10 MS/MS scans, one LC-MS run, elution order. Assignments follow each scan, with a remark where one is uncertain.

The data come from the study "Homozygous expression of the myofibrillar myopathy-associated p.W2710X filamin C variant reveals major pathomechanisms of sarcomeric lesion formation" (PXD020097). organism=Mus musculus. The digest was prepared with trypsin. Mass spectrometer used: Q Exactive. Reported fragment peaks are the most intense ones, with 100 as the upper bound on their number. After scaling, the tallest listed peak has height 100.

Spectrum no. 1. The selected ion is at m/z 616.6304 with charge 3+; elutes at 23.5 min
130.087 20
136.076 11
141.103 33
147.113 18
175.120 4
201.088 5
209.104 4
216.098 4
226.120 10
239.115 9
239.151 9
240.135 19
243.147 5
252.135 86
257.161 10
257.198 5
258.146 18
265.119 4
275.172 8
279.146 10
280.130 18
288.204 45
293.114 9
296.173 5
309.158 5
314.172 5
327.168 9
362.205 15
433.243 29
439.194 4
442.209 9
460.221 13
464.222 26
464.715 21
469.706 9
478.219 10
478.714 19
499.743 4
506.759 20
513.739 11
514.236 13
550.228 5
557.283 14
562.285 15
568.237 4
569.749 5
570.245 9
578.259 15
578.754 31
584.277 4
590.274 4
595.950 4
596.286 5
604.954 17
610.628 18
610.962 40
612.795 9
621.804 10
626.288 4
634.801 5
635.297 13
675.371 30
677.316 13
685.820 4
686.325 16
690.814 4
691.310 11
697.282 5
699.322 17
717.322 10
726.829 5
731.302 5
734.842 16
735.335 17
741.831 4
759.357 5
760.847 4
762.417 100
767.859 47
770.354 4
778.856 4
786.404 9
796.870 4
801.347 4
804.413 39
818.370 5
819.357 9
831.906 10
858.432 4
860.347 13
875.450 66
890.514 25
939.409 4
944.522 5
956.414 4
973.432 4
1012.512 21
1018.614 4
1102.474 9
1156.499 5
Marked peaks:
147.113	y1 +K
275.172	y2 +Q
362.205	y3 +S
433.243	y4 +A
562.285	y5 +E
675.371	y6 +L
804.413	y7 +E
875.450	y8 +A
1012.512	y9 +H
506.759	y9++
557.283	y10++ +T
621.804	y11++ +E
686.325	y12++ +E
767.859	y13++ +Y
831.906	y14++ +K
735.335	b5
973.432	b7 +TH
130.087	y1-NH3
257.161	y2-H2O
258.146	y2-NH3
786.404	y7-H2O
612.795	y11-H2O++
677.316	y12-H2O++
296.173	b2-H2O
460.221	b3-NH3
717.322	b5-H2O
818.370	b6-H2O
819.357	b6-NH3
956.414	b7-NH3
478.219	b7-H2O++
478.714	b7-NH3++
513.739	b8-H2O++
1156.499	b9-NH3
578.259	b9-H2O++
578.754	b9-NH3++
634.801	b10-H2O++
635.297	b10-NH3++
699.322	b11-H2O++
734.842	b12-H2O++
778.856	b13-NH3++
610.628	precursor-H2O+++
610.962	precursor-NH3+++
201.088	internal-AE
209.104	internal-HA
216.098	internal-SQ
239.115	internal-TH
265.119	internal-YE-CO
293.114	internal-YE
314.172	internal-AEL
439.194	internal-ETHA
136.076	immonium Y
514.236	b8-H2O++ M+1
Sequence: [Carbamidomethyl]-QKYEETHAELEASQK
Reliability: likely, 75%
Alternative assignments: QK[Carbamidomethyl]YEETHAELEASQK [unlikely, 5%]; another sequence or form [unlikely, 20%]
Same sequence; the site is what is uncertain.

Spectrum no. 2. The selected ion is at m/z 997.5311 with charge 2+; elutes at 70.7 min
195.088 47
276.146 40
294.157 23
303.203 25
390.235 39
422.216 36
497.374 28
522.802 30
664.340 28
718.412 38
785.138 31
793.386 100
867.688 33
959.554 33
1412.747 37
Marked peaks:
303.203	y2 +K[Formyl]K
390.235	y3 +S
718.412	y6 +SQL
959.554	y8 +LQ
195.088	b2 +HG
294.157	b3 +V
422.216	b4 +Q
664.340	b6 +EL
793.386	b7 +E
276.146	b3-H2O
Sequence: HGVQELEIELQSQLSK[Formyl]K
Reliability: probable, 90%
Alternative assignments: none
PTMs: formylation on K16 | Monoisotopic mass: 1993.0480 Da | Bonds covered: 9 of 16 | Organism: Homo sapiens | Order not shown by the fragments: H1-G2, E5-L6, I8-E9, L10-Q11, S12-L14, K16-K17

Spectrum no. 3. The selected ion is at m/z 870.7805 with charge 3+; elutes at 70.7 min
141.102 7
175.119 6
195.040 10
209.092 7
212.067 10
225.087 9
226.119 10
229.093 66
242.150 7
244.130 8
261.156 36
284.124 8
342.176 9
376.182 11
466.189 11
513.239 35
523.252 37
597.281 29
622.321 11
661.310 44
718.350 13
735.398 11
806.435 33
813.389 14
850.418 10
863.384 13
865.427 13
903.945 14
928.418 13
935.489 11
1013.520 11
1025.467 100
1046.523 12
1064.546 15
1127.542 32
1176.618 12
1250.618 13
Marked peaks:
261.156	y2 +NK
376.182	y3 +D
523.252	y4 +F
622.321	y5 +V
735.398	y6 +L
806.435	y7 +A
935.489	y8 +E
1176.618	y10 +IQ
1013.520	y17++
229.093	b2 +NN
342.176	b3 +I
597.281	b10++
661.310	b11++ +Q
244.130	y2-NH3
1046.523	y9-NH3
212.067	b2-NH3
242.150	internal-QL
Sequence: NNIDKLEGDH[Carbamidomethyl]QLIQEALVFDNK
Reliability: possible, 55%
Alternative assignments: NNIDKLE[Carbamidomethyl]GDHQLIQEALVFDNK [unlikely, 10%]; NNIDKLEGD[Carbamidomethyl]HQLIQEALVFDNK [unlikely, 5%]; another sequence or form [unlikely, 30%]
Same sequence; the site is what is uncertain.

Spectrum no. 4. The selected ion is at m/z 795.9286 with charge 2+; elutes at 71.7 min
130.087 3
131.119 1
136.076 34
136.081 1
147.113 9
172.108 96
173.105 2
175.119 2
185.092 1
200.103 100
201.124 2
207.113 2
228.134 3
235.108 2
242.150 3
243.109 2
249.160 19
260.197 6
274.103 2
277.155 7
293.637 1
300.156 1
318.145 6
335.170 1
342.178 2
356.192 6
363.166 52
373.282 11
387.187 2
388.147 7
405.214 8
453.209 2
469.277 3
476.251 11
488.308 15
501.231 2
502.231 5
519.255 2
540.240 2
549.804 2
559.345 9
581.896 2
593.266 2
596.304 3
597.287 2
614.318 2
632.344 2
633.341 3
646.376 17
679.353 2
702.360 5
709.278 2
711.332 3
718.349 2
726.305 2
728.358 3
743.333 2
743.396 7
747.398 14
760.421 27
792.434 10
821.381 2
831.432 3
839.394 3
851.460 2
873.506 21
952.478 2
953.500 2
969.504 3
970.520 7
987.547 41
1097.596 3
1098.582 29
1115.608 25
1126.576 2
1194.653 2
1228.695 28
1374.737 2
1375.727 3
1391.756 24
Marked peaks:
147.113	y1 +K
260.197	y2 +L
373.282	y3 +L
488.308	y4 +D
559.345	y5 +A
646.376	y6 +S
760.421	y7 +N
873.506	y8 +L
987.547	y9 +N
1115.608	y10 +Q
1228.695	y11 +L
1391.756	y12 +Y
200.103	b2 +[Carbamidomethyl]-AA
363.166	b3 +Y
476.251	b4 +L
718.349	b6 +QN
831.432	b7 +L
130.087	y1-NH3
743.396	y7-NH3
970.520	y9-NH3
1097.596	y10-H2O
1098.582	y10-NH3
1374.737	y12-NH3
172.108	a2
335.170	a3
207.113	internal-AY-CO
228.134	internal-NL
235.108	internal-AY
242.150	internal-LQ
243.109	internal-QN
249.160	internal-YL-CO
274.103	internal-SAD
277.155	internal-YL
300.156	internal-ADL
342.178	internal-NLN
356.192	internal-LQN
387.187	internal-SADL
388.147	internal-NSAD
405.214	internal-YLQ
469.277	internal-LQNL
519.255	internal-YLQN
136.076	immonium Y
Sequence: [Carbamidomethyl]-AAYLQNLNSADLLK
Reliability: likely, 70%
Alternative assignments: another sequence or form [unlikely, 30%]

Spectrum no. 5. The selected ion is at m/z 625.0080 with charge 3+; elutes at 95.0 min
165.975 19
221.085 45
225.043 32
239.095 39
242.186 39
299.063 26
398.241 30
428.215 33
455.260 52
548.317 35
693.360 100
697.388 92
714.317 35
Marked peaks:
693.360	y6
398.241	b3 +[Carbamidomethyl]-VLQ
455.260	b4 +G
697.388	b6 +LE
242.186	a2
428.215	internal-QGLE
Sequence: [Carbamidomethyl]-VLQGLEIELQSQLSMK
Reliability: possible, 40%
Alternative assignments: another sequence or form [possible, 60%]

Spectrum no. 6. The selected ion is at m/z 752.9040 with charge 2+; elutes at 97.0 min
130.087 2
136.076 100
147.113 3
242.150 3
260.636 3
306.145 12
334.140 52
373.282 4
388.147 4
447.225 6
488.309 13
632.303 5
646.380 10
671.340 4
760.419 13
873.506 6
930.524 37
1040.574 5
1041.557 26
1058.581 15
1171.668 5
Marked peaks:
147.113	y1 +K
373.282	y3 +LL
488.309	y4 +D
646.380	y6 +SA
760.419	y7 +N
873.506	y8 +L
930.524	y9 +G
1058.581	y10 +Q
1171.668	y11 +L
334.140	b3 +[Formyl]-AAY
447.225	b4 +L
632.303	b6 +QG
130.087	y1-NH3
1040.574	y10-H2O
1041.557	y10-NH3
306.145	a3
242.150	internal-LQ
388.147	internal-NSAD
136.076	immonium Y
Sequence: [Formyl]-AAYLQGLNSADLLK
Reliability: probable, 85%
Alternative assignments: another sequence or form [unlikely, 15%]
PTMs: formylation on the N-terminus | Monoisotopic mass: 1503.7933 Da | Bonds covered: 9 of 13 | Organism: Mus musculus | Order not shown by the fragments: A1-Y3, S9-A10

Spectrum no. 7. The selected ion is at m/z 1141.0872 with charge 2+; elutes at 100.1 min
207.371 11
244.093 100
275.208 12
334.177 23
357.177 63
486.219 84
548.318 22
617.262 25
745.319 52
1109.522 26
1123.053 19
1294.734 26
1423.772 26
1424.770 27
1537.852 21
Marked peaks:
275.208	y2 +KK
1294.734	y11
1423.772	y12 +E
244.093	b2 +[Carbamidomethyl]-AD
357.177	b3 +L
486.219	b4 +E
617.262	b5 +M
745.319	b6 +Q
1424.770	y12 M+1
Sequence: [Carbamidomethyl]-ADLEMQIESLTEELAYLKK
Reliability: possible, 40%
Alternative assignments: another sequence or form [possible, 60%]

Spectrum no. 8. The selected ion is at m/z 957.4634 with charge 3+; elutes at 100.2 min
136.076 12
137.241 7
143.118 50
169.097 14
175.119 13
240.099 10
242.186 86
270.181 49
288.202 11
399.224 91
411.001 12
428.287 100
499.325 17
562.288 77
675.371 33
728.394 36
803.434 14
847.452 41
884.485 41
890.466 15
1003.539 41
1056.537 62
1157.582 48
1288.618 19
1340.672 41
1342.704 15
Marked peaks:
428.287	y4
499.325	y5 +A
728.394	y7 +ND
884.485	y9 +GV
1056.537	y11 +GD
1157.582	y12 +T
1288.618	y13 +M
270.181	b2 +[Carbamidomethyl]-IV
399.224	b3 +E
562.288	b4 +Y
675.371	b5 +L
803.434	b6 +Q
890.466	b7 +S
143.118	a1
242.186	a2
169.097	internal-AP
136.076	immonium Y
Sequence: [Carbamidomethyl]-IVEYLQSYDEITAMTGDGVNDAPALK
Reliability: likely, 75%
Alternative assignments: another sequence or form [unlikely, 25%]

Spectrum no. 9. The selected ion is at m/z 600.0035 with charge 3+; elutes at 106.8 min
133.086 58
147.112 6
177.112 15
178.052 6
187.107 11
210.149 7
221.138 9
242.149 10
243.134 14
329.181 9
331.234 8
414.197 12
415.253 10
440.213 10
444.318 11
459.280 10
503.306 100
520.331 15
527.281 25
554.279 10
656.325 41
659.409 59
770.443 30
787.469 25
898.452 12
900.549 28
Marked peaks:
147.112	y1 +K
331.234	y3 +AL
444.318	y4 +L
659.409	y6 +SQ
787.469	y7 +Q
900.549	y8 +L
414.197	b4
527.281	b5 +L
656.325	b6 +E
898.452	b8 +IE
770.443	y7-NH3
329.181	a3
242.149	internal-LQ
243.134	internal-LE
Sequence: [Formyl]-TVQGLEIELQSQLALK
Reliability: probable, 85%
Alternative assignments: another sequence or form [unlikely, 15%]
PTMs: formylation on the N-terminus | Monoisotopic mass: 1796.9884 Da | Bonds covered: 9 of 15 | Organism: Mus musculus | Order not shown by the fragments: T1-G4, I7-E8, S11-Q12, A14-L15

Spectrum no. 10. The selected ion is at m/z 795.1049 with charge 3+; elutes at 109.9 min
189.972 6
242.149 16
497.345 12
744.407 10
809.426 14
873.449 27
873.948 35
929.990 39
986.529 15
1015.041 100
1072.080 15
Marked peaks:
744.407	y12++
873.449	y14++ +EE
929.990	y15++ +L
986.529	y16++ +L
1015.041	y17++ +G
242.149	b3 +AGL
873.948	y14++ M+1
Sequence: AGLLGLLEEMRDDK[Formyl]LAQLITR
Reliability: unlikely, 30%
Alternative assignments: another sequence or form [likely, 70%]